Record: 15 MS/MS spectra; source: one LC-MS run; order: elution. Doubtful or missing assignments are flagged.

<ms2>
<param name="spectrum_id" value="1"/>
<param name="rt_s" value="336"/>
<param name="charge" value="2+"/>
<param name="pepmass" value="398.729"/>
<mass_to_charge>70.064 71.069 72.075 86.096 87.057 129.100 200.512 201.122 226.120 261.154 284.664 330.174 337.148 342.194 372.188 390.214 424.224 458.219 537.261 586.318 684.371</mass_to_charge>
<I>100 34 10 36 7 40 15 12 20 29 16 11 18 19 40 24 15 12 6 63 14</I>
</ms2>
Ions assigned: nothing assigned
First choice: no peptide assigned

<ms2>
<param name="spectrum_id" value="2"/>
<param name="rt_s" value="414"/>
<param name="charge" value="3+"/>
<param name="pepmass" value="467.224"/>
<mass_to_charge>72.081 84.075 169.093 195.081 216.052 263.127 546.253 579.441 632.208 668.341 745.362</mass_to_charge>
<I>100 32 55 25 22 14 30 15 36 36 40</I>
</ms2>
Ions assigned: nothing assigned
First choice: no peptide assigned

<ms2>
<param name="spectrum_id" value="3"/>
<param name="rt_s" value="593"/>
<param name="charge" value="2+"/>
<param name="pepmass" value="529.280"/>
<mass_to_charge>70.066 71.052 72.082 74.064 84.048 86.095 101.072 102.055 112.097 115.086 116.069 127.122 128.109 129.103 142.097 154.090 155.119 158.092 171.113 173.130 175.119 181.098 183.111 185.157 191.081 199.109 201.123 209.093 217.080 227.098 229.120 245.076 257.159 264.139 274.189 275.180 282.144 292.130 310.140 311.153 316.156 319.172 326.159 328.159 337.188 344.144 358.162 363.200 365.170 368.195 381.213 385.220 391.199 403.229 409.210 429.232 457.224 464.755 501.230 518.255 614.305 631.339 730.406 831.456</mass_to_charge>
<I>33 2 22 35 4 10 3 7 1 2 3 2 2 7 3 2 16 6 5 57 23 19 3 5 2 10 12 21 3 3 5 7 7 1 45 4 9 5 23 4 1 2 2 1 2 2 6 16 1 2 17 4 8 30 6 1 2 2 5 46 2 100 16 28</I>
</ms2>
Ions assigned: nothing assigned
First choice: none found

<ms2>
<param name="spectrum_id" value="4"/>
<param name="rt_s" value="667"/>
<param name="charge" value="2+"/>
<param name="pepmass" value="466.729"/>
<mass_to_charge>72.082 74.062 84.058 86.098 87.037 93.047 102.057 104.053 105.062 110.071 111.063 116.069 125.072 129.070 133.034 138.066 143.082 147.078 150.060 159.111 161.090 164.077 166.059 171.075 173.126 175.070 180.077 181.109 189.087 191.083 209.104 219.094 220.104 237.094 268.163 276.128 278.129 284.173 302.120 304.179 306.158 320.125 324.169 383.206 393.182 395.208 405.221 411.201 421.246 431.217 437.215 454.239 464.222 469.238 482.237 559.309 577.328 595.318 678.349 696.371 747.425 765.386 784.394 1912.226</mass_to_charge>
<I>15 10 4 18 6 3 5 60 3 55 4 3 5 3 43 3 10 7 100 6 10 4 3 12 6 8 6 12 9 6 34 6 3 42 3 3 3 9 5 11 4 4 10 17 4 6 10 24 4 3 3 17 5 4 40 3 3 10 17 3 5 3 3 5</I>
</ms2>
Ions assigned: nothing assigned
First choice: unidentified

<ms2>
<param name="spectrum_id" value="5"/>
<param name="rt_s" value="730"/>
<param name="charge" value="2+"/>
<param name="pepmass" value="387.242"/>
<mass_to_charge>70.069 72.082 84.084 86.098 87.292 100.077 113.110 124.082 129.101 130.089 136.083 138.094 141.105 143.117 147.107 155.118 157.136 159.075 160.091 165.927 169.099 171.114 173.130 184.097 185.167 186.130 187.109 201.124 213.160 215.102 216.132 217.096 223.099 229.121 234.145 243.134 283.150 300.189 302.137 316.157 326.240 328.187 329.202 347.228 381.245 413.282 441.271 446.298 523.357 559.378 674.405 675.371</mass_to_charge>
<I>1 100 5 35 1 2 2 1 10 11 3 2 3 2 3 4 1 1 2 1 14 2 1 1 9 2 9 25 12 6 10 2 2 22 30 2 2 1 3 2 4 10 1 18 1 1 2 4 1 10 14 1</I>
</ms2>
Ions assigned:
- 72.082: Imm-V
- 86.098: Imm-L/I
- 129.101: y1-H2O
- 130.089: y1-NH3
- 173.130: internal-LS-CO
- 185.167: internal-LV-CO
- 187.109: a2
- 201.124: internal-LS
- 213.160: internal-LV
- 215.102: b2
- 216.132: y2-H2O
- 229.121: internal-DL
- 234.145: y2
- 300.189: a3
- 326.240: internal-LVL
- 328.187: b3
- 347.228: y3
- 441.271: internal-DLVL
- 446.298: y4
- 559.378: y5
- 674.405: y6
First choice: VDLVLSK 0.95
Modified residues: none

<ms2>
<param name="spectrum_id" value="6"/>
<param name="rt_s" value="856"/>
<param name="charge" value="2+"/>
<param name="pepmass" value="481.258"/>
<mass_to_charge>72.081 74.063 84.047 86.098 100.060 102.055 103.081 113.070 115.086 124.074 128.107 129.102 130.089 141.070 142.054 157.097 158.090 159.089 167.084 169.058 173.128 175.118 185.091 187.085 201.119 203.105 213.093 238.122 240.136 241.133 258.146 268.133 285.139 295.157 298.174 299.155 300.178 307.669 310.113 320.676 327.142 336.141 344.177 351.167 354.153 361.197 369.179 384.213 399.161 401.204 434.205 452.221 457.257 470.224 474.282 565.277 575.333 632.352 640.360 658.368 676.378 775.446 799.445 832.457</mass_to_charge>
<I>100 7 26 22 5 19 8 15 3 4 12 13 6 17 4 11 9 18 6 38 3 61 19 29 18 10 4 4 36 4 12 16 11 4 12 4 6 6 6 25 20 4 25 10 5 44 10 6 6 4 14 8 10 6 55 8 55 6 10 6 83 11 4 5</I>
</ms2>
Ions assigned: nothing assigned
First choice: unidentified

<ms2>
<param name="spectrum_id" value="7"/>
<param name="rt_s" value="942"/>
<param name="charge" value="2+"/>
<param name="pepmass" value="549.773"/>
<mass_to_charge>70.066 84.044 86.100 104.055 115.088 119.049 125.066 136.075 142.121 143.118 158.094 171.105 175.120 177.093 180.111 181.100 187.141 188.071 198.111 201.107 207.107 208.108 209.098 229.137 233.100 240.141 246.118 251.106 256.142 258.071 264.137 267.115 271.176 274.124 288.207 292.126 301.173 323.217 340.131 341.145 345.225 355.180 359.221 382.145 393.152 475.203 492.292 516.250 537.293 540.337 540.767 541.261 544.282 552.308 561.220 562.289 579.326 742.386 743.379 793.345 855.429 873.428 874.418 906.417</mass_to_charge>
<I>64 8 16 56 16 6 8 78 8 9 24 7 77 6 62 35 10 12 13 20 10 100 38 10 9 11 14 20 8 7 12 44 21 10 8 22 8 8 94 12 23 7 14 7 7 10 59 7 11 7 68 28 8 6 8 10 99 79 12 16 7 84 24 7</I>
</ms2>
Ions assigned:
- 70.066: Imm-P
- 84.044: Imm-Q-NH3
- 104.055: Imm-M
- 136.075: Imm-Y
- 158.094: y1-NH3
- 175.120: y1
- 208.108: b2-H2O
- 209.098: b2-NH3
- 251.106: internal-YS
- 271.176: y2-NH3
- 274.124: internal-SFG-H2O
- 288.207: y2
- 292.126: internal-SFG
- 340.131: b3-NH3
- 345.225: y3
- 382.145: internal-MYS
- 492.292: y4
- 540.767: p-H2O^2
- 541.261: p-NH3^2
- 562.289: y5-NH3
- 579.326: y5
- 742.386: y6
- 743.379: y6 M+1
- 793.345: b7-H2O
- 855.429: y7-H2O
- 873.428: y7
- 874.418: y7 M+1
- 906.417: b8-H2O
First choice: QPMYSFGIR 0.98
Modified residues: none

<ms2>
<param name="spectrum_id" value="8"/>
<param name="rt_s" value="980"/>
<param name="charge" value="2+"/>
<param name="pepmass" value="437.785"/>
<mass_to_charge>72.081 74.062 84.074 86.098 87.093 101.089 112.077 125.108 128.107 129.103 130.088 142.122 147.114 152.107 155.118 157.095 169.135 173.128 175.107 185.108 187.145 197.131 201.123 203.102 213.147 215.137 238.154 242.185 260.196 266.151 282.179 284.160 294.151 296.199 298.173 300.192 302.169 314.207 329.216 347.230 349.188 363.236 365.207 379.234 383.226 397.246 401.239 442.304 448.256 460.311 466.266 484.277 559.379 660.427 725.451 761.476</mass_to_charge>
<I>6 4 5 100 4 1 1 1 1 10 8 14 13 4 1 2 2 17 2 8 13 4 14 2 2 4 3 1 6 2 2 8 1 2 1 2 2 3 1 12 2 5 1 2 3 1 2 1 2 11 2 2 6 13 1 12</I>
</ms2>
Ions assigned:
- 72.081: Imm-V
- 74.062: Imm-T
- 86.098: Imm-L/I
- 129.103: y1-H2O
- 130.088: y1-NH3
- 147.114: y1
- 173.128: internal-TV-CO
- 175.107: internal-TT-CO
- 187.145: a2
- 197.131: b2-H2O
- 201.123: internal-TV
- 203.102: internal-TT
- 215.137: b2
- 242.185: y2-H2O
- 260.196: y2
- 282.179: internal-VLS-H2O
- 284.160: internal-TTV-H2O
- 296.199: internal-TVL-H2O
- 298.173: b3-H2O
- 300.192: internal-VLS
- 302.169: internal-TTV
- 314.207: internal-TVL
- 329.216: y3-H2O
- 347.230: y3
- 397.246: b4-H2O
- 401.239: internal-TVLS
- 442.304: y4-H2O
- 460.311: y4
- 559.379: y5
- 660.427: y6
- 761.476: y7
First choice: ITTVLSLK 0.99
Modified residues: none

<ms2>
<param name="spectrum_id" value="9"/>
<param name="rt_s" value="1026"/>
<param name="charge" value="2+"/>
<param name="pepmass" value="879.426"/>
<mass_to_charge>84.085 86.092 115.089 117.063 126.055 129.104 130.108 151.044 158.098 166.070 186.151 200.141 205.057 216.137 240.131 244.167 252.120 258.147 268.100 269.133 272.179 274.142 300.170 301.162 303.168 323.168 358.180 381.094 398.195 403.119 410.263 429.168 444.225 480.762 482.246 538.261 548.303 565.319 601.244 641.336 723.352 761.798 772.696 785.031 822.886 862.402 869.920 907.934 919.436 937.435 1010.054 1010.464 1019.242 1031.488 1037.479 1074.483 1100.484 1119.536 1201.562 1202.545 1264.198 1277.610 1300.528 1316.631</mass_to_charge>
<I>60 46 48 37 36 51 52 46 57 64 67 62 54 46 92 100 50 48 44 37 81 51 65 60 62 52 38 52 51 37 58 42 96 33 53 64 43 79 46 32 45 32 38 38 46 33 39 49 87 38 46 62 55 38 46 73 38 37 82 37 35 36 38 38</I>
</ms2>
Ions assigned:
- 158.098: y1-NH3
- 240.131: b2-H2O
- 258.147: b2
- 444.225: b3
- 548.303: y4-NH3
- 565.319: y4
- 641.336: b5-NH3
- 919.436: y7-H2O
- 937.435: y7
- 1100.484: y8
- 1201.562: y9
First choice: EKWITYEQDINYR 0.90
Modified residues: none

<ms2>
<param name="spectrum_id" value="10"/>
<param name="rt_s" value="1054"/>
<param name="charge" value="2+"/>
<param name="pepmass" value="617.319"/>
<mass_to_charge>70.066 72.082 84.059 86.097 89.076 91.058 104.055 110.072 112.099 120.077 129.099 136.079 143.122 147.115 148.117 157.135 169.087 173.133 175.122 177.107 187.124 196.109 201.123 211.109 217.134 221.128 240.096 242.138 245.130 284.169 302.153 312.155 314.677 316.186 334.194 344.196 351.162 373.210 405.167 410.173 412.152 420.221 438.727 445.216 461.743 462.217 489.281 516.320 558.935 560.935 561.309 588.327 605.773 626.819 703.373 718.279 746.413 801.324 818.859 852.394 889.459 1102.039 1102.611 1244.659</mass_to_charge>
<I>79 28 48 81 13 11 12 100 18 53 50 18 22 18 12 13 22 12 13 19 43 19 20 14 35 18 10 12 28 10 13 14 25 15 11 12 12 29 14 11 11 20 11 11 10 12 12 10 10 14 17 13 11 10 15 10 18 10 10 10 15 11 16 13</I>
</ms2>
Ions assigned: nothing assigned
First choice: not identified

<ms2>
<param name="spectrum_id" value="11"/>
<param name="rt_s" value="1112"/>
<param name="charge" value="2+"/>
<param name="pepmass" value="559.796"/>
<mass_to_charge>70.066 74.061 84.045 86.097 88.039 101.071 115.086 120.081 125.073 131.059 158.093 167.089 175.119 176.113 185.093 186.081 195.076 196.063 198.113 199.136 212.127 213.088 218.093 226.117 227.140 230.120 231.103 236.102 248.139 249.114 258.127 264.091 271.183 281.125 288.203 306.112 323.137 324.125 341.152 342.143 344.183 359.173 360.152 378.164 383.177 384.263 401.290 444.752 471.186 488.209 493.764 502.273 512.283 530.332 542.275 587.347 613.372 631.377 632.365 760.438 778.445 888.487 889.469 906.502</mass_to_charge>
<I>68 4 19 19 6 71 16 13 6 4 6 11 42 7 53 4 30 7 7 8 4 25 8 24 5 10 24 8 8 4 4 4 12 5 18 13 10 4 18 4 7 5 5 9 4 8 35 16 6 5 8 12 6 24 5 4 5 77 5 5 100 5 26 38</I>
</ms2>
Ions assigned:
- 70.066: Imm-P
- 74.061: Imm-T
- 84.045: Imm-E-H2O
- 158.093: y1-NH3
- 175.119: y1
- 341.152: b4-H2O
- 359.173: b7^2
- 488.209: b5
- 530.332: y4
- 613.372: y5-H2O
- 631.377: y5
- 760.438: y6
First choice: SSSPETKRAR 0.75; TEQEEAKKR 0.10
The fragments do not clearly separate these candidates.

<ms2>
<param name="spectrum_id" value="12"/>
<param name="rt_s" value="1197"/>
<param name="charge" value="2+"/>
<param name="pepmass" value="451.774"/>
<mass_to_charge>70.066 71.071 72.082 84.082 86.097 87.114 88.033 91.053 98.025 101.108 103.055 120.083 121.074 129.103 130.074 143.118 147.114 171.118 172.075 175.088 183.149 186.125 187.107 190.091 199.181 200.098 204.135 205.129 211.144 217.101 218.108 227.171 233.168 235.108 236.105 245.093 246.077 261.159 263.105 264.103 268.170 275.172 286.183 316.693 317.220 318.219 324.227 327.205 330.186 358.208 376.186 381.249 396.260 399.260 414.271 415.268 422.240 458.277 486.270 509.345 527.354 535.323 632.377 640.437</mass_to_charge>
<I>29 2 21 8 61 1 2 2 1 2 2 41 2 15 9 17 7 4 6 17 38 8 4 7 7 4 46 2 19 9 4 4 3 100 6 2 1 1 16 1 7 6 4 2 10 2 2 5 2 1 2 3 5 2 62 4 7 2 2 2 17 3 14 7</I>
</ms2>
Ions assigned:
- 70.066: Imm-P
- 71.071: Imm-P M+1
- 84.082: Imm-K-NH3
- 86.097: Imm-L/I
- 101.108: Imm-K
- 120.083: Imm-F
- 129.103: y1-H2O
- 147.114: y1
- 183.149: internal-IP-CO
- 186.125: y2-H2O
- 187.107: y2-NH3
- 204.135: y2
- 211.144: internal-IP
- 233.168: internal-FI-CO
- 235.108: a2
- 245.093: b2-H2O
- 261.159: internal-FI
- 263.105: b2
- 268.170: internal-PIG
- 317.220: y3
- 318.219: y3 M+1
- 324.227: internal-IIP
- 376.186: b3
- 381.249: internal-IPIG
- 396.260: y4-H2O
- 414.271: y4
- 415.268: y4 M+1
- 527.354: y5
- 640.437: y6
First choice: DFIIPIGK 0.90
Modified residues: none

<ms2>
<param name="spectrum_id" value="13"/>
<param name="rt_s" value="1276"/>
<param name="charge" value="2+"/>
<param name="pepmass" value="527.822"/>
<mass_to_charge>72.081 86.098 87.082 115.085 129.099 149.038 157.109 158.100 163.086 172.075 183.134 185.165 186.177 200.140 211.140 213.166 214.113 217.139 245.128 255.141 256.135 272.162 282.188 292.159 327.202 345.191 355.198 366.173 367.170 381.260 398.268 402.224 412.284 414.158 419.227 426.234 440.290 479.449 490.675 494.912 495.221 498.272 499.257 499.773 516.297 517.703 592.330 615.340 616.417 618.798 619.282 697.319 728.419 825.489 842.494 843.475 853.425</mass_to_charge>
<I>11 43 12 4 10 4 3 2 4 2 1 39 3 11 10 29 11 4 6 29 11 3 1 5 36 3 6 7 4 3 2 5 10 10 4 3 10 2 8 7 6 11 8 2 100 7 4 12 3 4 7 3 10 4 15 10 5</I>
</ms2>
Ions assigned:
- 86.098: Imm-L/I
- 129.099: y1-H2O
- 327.202: b4
- 355.198: y3-NH3
- 728.419: y6
First choice: ALAASRIQPK 0.30

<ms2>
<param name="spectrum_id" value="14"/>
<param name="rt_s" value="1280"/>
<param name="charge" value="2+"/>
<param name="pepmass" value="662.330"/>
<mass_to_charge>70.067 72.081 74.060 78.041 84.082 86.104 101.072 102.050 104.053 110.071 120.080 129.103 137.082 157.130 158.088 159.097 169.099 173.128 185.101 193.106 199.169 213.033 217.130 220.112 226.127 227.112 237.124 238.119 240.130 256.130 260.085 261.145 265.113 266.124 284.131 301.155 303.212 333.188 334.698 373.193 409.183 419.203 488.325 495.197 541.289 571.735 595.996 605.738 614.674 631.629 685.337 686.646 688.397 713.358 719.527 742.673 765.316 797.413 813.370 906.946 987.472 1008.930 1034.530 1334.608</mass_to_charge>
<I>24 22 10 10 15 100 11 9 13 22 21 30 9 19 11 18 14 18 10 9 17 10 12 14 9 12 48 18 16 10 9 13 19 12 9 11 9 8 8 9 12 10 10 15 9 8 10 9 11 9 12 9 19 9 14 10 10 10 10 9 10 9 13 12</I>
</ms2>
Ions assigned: nothing assigned
First choice: unidentified

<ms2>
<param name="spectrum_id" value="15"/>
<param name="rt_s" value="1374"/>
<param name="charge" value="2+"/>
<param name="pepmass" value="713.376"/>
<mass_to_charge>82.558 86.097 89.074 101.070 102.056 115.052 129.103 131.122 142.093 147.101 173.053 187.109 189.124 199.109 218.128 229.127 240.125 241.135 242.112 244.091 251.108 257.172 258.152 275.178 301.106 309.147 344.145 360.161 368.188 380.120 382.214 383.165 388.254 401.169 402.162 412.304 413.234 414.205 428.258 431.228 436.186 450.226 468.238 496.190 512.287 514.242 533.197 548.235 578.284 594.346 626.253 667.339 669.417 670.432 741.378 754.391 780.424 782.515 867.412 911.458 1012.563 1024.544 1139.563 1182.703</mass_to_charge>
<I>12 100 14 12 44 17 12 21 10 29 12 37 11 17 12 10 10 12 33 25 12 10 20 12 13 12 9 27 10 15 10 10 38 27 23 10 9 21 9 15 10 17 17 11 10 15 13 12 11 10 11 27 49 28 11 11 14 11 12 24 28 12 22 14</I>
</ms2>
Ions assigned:
- 86.097: Imm-L/I
- 101.070: Imm-Q
- 102.056: Imm-E
- 115.052: b2
- 129.103: y1-H2O
- 244.091: b3
- 258.152: y2-NH3
- 275.178: y2
- 301.106: b4
- 344.145: internal-IDD
- 388.254: y3
- 401.169: internal-GIDD
- 414.205: b5
- 626.253: b7-H2O
- 669.417: y6
- 782.515: y7
- 1012.563: y9
- 1182.703: y11
First choice: GGEGIDDLPAILQK 0.90
Modified residues: none

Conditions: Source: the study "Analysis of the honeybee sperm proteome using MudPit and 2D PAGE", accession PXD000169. The sample originates from Apis mellifera. The study catalogues the proteins of honeybee sperm. Sperm was separated from seminal fluid of pooled ejaculates from sexually mature males and analysed by 2D PAGE with LC-MS of spots and by gel-free MudPIT. Experimental condition: material: sperm; time: adult male, 2-3 weeks after emergence; method: MudPIT, strong cation exchange then C18, Agilent QTOF. The proteins were cleaved with trypsin.